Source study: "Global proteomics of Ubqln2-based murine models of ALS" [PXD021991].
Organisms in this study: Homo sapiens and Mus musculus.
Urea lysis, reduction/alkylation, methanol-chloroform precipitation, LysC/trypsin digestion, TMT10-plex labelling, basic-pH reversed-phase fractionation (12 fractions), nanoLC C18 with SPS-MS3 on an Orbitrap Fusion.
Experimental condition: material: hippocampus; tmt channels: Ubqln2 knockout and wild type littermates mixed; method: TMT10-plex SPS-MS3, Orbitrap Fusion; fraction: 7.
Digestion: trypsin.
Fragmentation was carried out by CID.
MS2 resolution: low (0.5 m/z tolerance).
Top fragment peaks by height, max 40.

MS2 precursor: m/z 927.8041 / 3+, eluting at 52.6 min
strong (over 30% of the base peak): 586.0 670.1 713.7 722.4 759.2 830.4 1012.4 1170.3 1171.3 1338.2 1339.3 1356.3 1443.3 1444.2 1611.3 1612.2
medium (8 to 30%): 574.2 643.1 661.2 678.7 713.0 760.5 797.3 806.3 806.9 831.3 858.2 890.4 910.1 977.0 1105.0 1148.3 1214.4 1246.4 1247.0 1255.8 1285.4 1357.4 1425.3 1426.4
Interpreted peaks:
| m/z | ion |
|---|---|
| 574.2 | y5+ |
| 759.2 | y8+ +GGA |
| 858.2 | y9+ +V |
| 1170.3 | y13+ |
| 670.1 | y15++ +PA |
| 1425.3 | y16+ +S |
| 890.4 | y28+++ |
| 830.4 | b7+ |
| 1214.4 | b11+ |
| 1285.4 | b12+ +A |
| 643.1 | b12++ |
| 1356.3 | b13+ +A |
| 678.7 | b13++ |
| 722.4 | b14++ +S |
| 806.3 | b16++ +PA |
| 1012.4 | b21++ |
| 1105.0 | b24++ +GGA |
| 1148.3 | b25++ +S |
| 1255.8 | b27++ +SQ |
| 910.1 | b8-NH3+ |
| 797.3 | b16-H2O++ |
| 1246.4 | b27-H2O++ |
| 661.2 | y15-NH3++ or y15-H2O++ |
| 713.0 | y16++ or b14-H2O++ |
| 831.3 | b7+ 13C |
| 1171.3 | y13+ 13C |
| 1357.4 | b13+ 13C |
| 1426.4 | y16+ 13C |
Putative IDs:
- (ac)-ASGSAGK(tmt)PTGEAASPAPGSAVGGASSQPR (0.90)
PTMs: acetylation on the N-terminus and a TMT 6/10/11-plex tag on K7
Calculated mass: 2780.3892 Da
Error: +0.5 ppm
Bonds covered: 12 of 28
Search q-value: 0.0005
Species: Mus musculus
Precursor neutral mass: 2780.390 Da